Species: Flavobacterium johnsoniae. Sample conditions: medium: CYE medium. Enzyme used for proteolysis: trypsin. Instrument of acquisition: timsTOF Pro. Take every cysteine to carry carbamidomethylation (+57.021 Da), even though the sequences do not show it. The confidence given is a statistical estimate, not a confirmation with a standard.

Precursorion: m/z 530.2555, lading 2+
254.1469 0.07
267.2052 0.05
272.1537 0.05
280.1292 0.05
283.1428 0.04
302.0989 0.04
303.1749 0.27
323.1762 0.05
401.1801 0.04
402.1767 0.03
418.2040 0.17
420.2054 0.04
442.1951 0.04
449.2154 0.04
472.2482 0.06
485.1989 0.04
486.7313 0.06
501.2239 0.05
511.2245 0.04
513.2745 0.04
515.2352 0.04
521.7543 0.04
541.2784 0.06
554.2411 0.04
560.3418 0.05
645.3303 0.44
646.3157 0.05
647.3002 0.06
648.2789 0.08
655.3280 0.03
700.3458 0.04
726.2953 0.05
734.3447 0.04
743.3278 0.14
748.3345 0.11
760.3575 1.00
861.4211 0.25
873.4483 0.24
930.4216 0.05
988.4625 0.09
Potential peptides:
1. ADIDNIDQR (0.99)
Chemical formula: C42H70N14O18 | Theoretical neutral mass: 1058.4993 Da | Precursor error: -2.6 ppm | Intensity explained: 59% | Source protein: Phosphoribosylaminoimidazole-succinocarboxamide synthase (purC, A0A1J7CH74) | Position in protein: 297-305 | Organism: Flavobacterium johnsoniae | Order not shown by the fragments: N5-I6, Q8-R9
Assigned peaks: 760.3575 y6; 645.3303 y5; 303.1749 y2; 873.4483 y7; 418.2040 y3; 743.3278 y6-17; 988.4625 y8; 513.2745 y4-18; 401.1801 y3-17